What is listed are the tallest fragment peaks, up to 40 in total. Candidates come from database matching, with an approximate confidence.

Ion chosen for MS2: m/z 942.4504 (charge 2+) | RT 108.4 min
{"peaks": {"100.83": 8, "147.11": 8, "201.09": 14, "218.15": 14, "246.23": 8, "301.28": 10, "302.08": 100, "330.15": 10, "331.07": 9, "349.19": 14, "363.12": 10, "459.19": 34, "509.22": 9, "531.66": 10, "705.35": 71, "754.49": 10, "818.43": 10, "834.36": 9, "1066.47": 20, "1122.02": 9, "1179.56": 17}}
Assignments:
  705.35 y6
  459.19 b4
  1066.47 b9
  1179.56 b10
  349.19 y3
  201.09 internal AE
  218.15 y2
  818.43 y7
  330.15 b3
  363.12 internal C(cam)MA
  509.22 y4
  147.11 y1
Hits:
1) (pyro)-QFAELGWNHLPVC(cam)MAK (0.99)
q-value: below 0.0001 | From protein: Formate--tetrahydrofolate ligase (fhs, A0A3S6QUU8) | Location: 469-484 | Protein's organism: Liquorilactobacillus hordei | Observed mass: 1882.886 Da | Order not fixed by the main ion series: Q1-A3, L5-H9, P11-V12

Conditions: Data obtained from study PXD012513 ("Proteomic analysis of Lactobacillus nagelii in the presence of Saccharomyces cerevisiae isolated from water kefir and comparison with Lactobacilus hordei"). Sample details: organism: Liquorilactobacillus hordei; strain: TMW 1.1822; material: whole culture cells; treatment: none (single culture); time: 10 hour; medium: water kefir medium. Protein cleavage by trypsin. Instrument: Q Exactive HF, HCD.